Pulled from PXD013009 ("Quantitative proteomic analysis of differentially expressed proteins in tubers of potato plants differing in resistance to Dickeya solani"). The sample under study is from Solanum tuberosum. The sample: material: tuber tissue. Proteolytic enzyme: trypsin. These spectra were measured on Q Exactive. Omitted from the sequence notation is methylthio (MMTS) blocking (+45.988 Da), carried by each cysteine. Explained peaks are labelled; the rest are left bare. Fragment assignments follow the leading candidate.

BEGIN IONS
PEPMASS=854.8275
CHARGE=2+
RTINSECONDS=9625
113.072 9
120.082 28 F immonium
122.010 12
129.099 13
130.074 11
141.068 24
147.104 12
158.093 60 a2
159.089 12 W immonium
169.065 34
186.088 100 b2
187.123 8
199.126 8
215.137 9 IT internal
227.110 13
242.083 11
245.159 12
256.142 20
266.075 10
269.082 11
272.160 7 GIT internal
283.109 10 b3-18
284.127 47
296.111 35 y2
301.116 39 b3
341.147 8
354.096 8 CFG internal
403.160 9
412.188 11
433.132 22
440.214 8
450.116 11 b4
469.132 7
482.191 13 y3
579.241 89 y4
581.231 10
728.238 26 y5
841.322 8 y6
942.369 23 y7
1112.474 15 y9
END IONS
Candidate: NADCFGITLCPWCK, 75%; alternatively NADCFGLTLCPWCK, 20%
Leucine and isoleucine cannot be told apart here.